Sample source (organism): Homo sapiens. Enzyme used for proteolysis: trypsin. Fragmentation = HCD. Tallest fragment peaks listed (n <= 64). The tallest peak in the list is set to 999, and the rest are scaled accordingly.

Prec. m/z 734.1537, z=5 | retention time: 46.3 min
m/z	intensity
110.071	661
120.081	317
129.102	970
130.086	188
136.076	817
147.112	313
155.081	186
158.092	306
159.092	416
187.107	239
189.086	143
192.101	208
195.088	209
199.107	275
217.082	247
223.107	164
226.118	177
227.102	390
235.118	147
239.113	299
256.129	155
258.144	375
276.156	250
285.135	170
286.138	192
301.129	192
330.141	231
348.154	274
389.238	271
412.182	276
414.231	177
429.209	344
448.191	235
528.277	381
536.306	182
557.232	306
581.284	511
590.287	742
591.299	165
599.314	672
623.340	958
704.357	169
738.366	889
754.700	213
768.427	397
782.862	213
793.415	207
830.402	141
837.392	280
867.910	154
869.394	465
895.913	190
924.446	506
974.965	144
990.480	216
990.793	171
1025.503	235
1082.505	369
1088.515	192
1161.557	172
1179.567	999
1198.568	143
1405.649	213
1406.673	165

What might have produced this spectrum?
  NAKDVAVSYYHFYHMAKVHPEPGTWDSFLEK, 99%

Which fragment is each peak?
110.071 imm(H)
120.081 imm(F)
129.102 y(1)-H2O
130.086 y(1)-NH3
136.076 imm(Y)
147.112 y(1)
155.081 int. PG
158.092 a(2)
159.092 imm(W)
187.107 int. VS
199.107 int. PE-CO
227.102 int. PE
235.118 int. HP
256.129 b(5)-NH3(2+)
258.144 y(2)-H2O
276.156 y(2)
285.135 int. HF
286.138 int. DVA
301.129 int. YH
389.238 y(3)
412.182 b(4)-NH3
429.209 b(4)
528.277 b(5)
536.306 y(4)
557.232 int. PGTWD
581.284 y(10)-H2O(2+)
590.287 y(10)(2+)
599.314 b(6)
623.340 y(5)
738.366 y(6)
754.700 b(19)(3+)
924.446 y(7)
1082.505 y(9)
1161.557 y(10)-H2O
1179.567 y(10)
1405.649 y(12)

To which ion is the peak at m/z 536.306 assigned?
m/z 536.306 corresponds to y(4), i.e. the last 4 residues (FLEK), charge 1+.